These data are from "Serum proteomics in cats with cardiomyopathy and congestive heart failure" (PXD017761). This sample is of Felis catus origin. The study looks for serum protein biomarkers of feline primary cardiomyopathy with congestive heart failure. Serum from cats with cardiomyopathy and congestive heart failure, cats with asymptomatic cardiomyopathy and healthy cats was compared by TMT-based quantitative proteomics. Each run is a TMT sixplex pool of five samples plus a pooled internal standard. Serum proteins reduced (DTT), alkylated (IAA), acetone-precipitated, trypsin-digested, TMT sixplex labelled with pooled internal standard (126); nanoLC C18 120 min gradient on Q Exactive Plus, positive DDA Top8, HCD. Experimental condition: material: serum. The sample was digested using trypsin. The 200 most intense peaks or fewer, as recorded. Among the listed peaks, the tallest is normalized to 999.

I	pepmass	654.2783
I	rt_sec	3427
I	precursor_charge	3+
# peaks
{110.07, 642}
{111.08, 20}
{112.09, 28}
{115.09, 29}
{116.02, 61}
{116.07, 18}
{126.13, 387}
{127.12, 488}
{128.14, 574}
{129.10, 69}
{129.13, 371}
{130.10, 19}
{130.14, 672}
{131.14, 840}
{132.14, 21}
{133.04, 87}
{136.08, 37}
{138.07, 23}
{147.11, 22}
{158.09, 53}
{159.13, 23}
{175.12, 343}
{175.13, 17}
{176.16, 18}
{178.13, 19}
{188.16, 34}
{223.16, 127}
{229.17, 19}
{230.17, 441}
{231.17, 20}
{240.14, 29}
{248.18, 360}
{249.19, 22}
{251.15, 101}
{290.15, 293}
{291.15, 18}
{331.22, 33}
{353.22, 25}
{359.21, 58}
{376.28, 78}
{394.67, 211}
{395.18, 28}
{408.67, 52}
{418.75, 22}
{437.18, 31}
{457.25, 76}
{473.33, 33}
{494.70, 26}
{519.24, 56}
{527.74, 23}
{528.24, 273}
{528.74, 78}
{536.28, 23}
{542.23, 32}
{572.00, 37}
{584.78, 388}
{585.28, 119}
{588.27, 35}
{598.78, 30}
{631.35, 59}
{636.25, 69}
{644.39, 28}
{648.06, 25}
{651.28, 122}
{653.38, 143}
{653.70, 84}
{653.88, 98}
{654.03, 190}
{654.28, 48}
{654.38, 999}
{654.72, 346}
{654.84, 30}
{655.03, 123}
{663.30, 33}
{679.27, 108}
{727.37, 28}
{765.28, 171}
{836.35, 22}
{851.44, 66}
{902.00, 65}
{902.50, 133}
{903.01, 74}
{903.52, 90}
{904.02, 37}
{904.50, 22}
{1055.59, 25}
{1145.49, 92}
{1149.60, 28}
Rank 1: [+229.1629]-EC[+57.0215]C[+57.0215]HGD[-18.0106]LLEC[+57.0215]ADDR
How sure: favoured
Measured neutral mass: 1959.813 Da
Peak identities: {"110.07": "immonium H", "111.08": "immonium H isotope", "112.09": "immonium R-NH3", "126.13": "reporter", "127.12": "reporter", "128.14": "reporter", "129.13": "reporter", "130.14": "reporter", "131.14": "reporter", "132.14": "reporter isotope", "133.04": "immonium C(cam)", "158.09": "y1-NH3+", "175.12": "y1+", "230.17": "intact tag", "231.17": "intact tag isotope", "290.15": "y2+", "291.15": "y2+ isotope", "331.22": "a1+", "359.21": "b1+", "408.67": "b4++", "437.18": "b5++", "519.24": "b2+", "542.23": "b7++", "598.78": "b8++", "636.25": "y5+", "651.28": "a3+", "654.28": "prec+++", "663.30": "b9++", "679.27": "b3+", "765.28": "y6+", "836.35": "b12++", "1145.49": "y10+"}